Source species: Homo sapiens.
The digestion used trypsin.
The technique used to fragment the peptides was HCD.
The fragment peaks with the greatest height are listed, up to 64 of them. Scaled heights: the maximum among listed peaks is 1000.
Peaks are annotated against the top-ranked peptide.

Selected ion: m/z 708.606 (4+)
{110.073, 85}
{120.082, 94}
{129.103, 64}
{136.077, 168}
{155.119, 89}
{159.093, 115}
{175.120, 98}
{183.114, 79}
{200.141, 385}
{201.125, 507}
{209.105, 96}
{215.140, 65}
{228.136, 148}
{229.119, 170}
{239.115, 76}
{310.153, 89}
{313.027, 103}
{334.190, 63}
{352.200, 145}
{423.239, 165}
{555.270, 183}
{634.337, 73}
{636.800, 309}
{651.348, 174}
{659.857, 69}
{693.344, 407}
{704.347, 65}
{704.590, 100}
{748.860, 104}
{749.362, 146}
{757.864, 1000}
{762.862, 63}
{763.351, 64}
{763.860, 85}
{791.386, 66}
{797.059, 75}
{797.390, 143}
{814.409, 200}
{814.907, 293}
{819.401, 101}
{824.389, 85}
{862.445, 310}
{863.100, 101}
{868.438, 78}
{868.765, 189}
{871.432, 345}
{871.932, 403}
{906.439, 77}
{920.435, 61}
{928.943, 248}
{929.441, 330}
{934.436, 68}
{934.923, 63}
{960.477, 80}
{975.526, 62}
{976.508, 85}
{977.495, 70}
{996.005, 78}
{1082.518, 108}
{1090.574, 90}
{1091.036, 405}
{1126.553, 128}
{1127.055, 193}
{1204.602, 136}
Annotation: 175.12 y1+; 555.27 y8++; 636.80 y9++; 693.34 y10++; 757.86 y11++; 814.41 y12++; 871.43 y13++; 928.94 y14++; 1091.04 y17++; 1126.55 y18++; 797.06 y19+++; 868.44 y21+++; 229.12 b2+; 651.35 b6+; 862.45 b8+; 975.53 b9+; 1204.60 b11+; 748.86 y11-H2O++; 920.44 y14-NH3++; 1082.52 y17-NH3++; 201.13 a2+; 704.35 parent-NH3++++; 200.14 internal NL-CO; 209.11 internal HA; 215.14 internal IT; 228.14 internal NL; 239.12 internal TH; 310.15 internal THA; 334.19 internal ITH-H2O; 352.20 internal ITH; 423.24 internal ITHA; 110.07 imm(H); 136.08 imm(Y); 159.09 imm(W); 749.36 y11-H2O++ iso1; 797.39 y19+++ iso1; 814.91 y12++ iso1; 868.77 y21+++ iso1; 871.93 y13++ iso1; 929.44 y14++ iso1; 1127.06 y18++ iso1
Top hit: N[Deamidated]IITHAPNLDNIELYWNSYNNRR
Confidence: 99%
Mods: deamidation on N1
Theoretical neutral mass: 2830.3787 Da
Bonds covered: 13 of 22
Protein's organism: Homo sapiens
Measured neutral mass: 2830.395 Da